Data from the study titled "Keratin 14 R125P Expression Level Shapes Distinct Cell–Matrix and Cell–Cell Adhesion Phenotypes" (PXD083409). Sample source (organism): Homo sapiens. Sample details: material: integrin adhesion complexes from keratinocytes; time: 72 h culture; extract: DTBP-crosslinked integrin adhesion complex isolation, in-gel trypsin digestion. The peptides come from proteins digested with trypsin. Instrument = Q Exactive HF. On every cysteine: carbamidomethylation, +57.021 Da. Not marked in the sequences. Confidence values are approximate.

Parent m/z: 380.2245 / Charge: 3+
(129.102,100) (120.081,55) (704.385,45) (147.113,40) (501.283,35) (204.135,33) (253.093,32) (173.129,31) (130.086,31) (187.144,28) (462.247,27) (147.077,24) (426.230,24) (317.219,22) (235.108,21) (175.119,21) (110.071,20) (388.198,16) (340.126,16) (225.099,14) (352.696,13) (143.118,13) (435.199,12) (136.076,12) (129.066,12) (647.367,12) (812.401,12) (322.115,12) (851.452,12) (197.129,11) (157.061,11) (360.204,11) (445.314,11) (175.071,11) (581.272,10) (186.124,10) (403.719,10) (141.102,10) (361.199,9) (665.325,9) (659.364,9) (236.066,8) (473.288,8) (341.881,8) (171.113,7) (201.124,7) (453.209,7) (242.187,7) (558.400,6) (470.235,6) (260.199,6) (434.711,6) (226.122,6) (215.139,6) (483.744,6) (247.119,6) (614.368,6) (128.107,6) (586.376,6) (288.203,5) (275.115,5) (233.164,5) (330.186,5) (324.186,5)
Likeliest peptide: DHSIQIKIGK
P(correct): 99%
PTMs: none
Chemical formula: C50H87N15O15
Calculated monoisotopic mass: 1137.6506 Da
Share of listed intensity explained: 38%
Cleavages seen: 9 of 9
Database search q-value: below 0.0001
Source protein: Laminin subunit alpha-3 (LAMA3, Q16787)
Residues: 2679-2688
Measured neutral mass: 1137.652 Da
Order taken from the database: none
Peaks accounted for: 129.10 (y1-H2O); 147.11 (y1); 204.14 (y2); 253.09 (b2); 130.09 (y1-NH3); 317.22 (y3); 110.07 (Imm-H); 340.13 (b3); 225.10 (a2); 435.20 (b4-H2O); 322.12 (b3-H2O); 445.31 (y4); 581.27 (b5); 186.12 (y2-H2O); 341.88 (y9 3+); 453.21 (b4); 558.40 (y5)